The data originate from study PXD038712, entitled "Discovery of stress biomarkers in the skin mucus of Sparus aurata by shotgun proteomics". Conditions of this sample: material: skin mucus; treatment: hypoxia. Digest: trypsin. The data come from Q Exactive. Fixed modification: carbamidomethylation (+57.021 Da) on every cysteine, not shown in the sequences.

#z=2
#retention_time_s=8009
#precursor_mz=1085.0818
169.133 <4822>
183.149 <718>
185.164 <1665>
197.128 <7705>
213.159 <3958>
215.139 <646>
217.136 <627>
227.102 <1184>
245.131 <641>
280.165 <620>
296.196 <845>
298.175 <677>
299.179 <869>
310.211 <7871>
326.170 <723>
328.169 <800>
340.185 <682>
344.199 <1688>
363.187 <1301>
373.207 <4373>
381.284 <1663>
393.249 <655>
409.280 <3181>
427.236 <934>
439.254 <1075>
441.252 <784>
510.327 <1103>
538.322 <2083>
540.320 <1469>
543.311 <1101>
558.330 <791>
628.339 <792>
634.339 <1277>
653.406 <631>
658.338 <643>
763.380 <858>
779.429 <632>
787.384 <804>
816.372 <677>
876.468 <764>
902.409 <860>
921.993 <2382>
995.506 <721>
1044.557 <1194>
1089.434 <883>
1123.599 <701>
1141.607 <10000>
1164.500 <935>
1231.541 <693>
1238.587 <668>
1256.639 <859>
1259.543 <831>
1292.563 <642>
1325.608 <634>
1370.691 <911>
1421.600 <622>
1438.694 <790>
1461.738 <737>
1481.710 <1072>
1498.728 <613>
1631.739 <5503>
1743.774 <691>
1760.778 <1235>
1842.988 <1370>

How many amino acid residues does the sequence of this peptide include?
Length: 20 residues.

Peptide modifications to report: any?
No, there is none to report.

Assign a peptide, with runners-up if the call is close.
VLMLTLQNDPPALETGITDK, secure, 99%

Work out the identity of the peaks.
185.16 [a2+], 213.16 [b2+], 344.20 [b3+], 363.19 [y3+], 373.21 [internal TGIT], 540.32 [b5-H2O+], 558.33 [b5+], 634.34 [y6+], 653.41 [b6-H2O+], 763.38 [y7+], 876.47 [y8+], 1044.56 [y10+], 1123.60 [y11-H2O+], 1141.61 [y11+], 1256.64 [y12+], 1481.71 [y14-NH3+], 1498.73 [y14+]